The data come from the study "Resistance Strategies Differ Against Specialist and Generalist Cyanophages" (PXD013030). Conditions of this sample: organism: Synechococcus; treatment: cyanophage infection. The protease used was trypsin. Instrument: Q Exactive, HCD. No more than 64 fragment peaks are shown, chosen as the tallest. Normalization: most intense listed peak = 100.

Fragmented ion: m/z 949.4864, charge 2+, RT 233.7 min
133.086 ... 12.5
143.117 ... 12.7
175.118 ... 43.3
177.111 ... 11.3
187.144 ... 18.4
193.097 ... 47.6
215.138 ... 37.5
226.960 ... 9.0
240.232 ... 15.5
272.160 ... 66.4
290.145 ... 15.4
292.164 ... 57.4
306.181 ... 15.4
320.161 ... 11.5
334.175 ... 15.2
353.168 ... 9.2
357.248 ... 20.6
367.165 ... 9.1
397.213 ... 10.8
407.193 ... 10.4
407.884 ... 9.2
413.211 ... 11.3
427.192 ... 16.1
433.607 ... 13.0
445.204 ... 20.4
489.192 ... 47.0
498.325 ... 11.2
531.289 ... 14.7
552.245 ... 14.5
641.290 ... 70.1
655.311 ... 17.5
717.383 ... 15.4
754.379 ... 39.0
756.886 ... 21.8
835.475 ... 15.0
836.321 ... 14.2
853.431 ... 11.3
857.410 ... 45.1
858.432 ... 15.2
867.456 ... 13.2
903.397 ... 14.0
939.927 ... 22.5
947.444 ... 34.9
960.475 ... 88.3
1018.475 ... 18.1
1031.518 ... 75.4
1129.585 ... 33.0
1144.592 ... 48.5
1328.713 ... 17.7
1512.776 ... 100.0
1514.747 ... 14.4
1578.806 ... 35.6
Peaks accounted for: 175.12 y1; 290.15 y2; 531.29 y4; 717.38 y6; 960.48 y9; 1031.52 y10; 1144.59 y11; 1328.71 y13; 1578.81 y15; 320.16 b2; 407.19 b3; 641.29 b5; 754.38 b6; 867.46 b7; 552.25 b4-H2O; 193.10 a1; 292.16 a2
Proposed peptides:
#1 [Carbamidomethyl]-YVSYALLAGDASVLQDR (likely)
Observed mass: 1896.958 Da